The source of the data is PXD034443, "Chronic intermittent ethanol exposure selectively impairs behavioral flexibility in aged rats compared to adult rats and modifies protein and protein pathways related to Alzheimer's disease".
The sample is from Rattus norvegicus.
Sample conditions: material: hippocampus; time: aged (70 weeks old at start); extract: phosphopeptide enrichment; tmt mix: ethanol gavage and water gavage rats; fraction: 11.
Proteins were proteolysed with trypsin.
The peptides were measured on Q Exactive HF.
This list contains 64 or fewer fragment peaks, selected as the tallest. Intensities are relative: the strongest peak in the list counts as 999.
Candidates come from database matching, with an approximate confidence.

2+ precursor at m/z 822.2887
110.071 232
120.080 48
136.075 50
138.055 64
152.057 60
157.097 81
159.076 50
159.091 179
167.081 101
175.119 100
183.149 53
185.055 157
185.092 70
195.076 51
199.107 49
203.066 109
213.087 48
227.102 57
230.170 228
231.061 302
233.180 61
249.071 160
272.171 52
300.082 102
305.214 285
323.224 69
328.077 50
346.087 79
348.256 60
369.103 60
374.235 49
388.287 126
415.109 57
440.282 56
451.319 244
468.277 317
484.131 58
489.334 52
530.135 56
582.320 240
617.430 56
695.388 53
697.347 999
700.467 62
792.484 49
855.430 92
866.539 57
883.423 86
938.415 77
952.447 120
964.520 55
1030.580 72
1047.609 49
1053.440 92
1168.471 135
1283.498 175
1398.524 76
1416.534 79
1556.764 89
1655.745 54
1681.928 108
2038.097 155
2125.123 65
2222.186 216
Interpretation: (tmtpro)-YNDWS(ph)DDDDD - very strong, 99%
Calculated monoisotopic mass: 1642.5633 Da; Bonds covered: 5 of 9; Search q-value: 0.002; Protein's organism: Rattus norvegicus; Order not shown by the fragments: S5-D8
Labelled peaks:
m/z 136.075: imm Y
m/z 159.091: imm W
m/z 231.061: y2-18
m/z 249.071: y2
m/z 305.214: whole tag
m/z 346.087: y3-18
m/z 440.282: a1
m/z 468.277: b1
m/z 582.320: b2
m/z 697.347: b3
m/z 855.430: a4
m/z 883.423: b4
m/z 952.447: b5-98